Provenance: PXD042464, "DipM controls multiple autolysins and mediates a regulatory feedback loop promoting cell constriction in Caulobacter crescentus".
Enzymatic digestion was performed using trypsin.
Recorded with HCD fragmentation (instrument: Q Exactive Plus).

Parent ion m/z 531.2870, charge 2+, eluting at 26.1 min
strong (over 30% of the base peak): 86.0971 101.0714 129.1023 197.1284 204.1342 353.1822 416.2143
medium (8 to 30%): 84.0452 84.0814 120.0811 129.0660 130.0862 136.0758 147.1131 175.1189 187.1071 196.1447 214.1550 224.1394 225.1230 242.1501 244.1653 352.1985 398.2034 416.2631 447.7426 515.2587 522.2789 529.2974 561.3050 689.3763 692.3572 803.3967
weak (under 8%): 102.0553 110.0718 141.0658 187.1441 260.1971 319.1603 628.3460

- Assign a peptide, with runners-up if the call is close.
  1) QLQYLPDGK, 99%

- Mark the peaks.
  84.05: imm. Q-NH3; 84.08: imm. K-NH3; 86.10: imm. L/I; 101.07: a1; 129.10: y1-H2O; 130.09: y1-NH3; 136.08: imm. Y; 147.11: y1; 187.11: y2-NH3; 204.13: y2; 214.16: a2; 224.14: b2-H2O; 225.12: b2-NH3; 242.15: b2; 319.16: y3; 352.20: b3-H2O; 353.18: b3-NH3; 398.20: y4-H2O; 416.21: y4; 515.26: b4-H2O; 522.28: precursor-H2O^2; 529.30: y5; 628.35: b5-H2O; 692.36: y6; 803.40: y7-NH3

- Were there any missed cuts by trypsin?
  Zero.